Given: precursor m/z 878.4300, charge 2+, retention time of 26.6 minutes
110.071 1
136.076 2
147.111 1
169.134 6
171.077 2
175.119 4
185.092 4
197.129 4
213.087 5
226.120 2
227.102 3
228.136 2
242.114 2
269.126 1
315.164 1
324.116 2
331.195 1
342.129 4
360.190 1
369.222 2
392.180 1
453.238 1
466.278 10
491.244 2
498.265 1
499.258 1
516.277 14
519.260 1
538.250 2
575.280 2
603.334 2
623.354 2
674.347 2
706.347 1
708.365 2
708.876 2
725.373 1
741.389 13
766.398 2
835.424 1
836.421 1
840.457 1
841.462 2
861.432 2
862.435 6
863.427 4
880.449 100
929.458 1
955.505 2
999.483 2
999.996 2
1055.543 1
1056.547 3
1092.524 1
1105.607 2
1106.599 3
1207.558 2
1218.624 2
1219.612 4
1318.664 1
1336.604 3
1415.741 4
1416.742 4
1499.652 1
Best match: DPEPVYTNVPQPGNTK (confidence 0.99)
PTMs: none; Chemical formula: C77H118N20O27; Calculated monoisotopic mass: 1754.8475 Da; Matched intensity: 22%; Protein match: Uncharacterized protein (LOC783113, A0A3Q1LK53)
Fragment ions:
110.071 1 ?
136.076 2 Y immonium
147.111 1 y(1)
169.134 6 ?
171.077 2 ?
175.119 4 ?
185.092 4 a(2)
197.129 4 ?
213.087 5 b(2)
226.120 2 ?
227.102 3 ?
228.136 2 ?
242.114 2 ?
269.126 1 internal PGN
315.164 1 internal TNV
324.116 2 b(3)-H2O
331.195 1 ?
342.129 4 b(3)
360.190 1 internal PVY
369.222 2 ?
392.180 1 ?
453.238 1 ?
466.278 10 ?
491.244 2 ?
498.265 1 y(5)-H2O
499.258 1 ?
516.277 14 y(5)
519.260 1 ?
538.250 2 b(5)
575.280 2 internal PVYTN
603.334 2 ?
623.354 2 ?
674.347 2 internal PVYTNV
706.347 1 ?
708.365 2 ?
708.876 2 ?
725.373 1 ?
741.389 13 y(7)
766.398 2 ?
835.424 1 ?
836.421 1 ?
840.457 1 y(8)
841.462 2 ?
861.432 2 ?
862.435 6 ?
863.427 4 ?
880.449 100 ?
929.458 1 ?
955.505 2 ?
999.483 2 ?
999.996 2 ?
1055.543 1 y(10)
1056.547 3 ?
1092.524 1 ?
1105.607 2 ?
1106.599 3 ?
1207.558 2 ?
1218.624 2 ?
1219.612 4 ?
1318.664 1 ?
1336.604 3 ?
1415.741 4 ?
1416.742 4 ?
1499.652 1 ?

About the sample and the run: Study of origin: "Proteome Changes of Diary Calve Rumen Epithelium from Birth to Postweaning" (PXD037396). Taxon: Bos taurus. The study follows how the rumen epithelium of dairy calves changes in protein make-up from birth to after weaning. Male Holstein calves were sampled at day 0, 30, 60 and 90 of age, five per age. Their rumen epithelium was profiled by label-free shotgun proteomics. Conditions of this sample: strain: Holstein; material: rumen epithelium. Digestion protease: trypsin. Spectra were acquired by HCD fragmentation; the instrument was Q Exactive HF.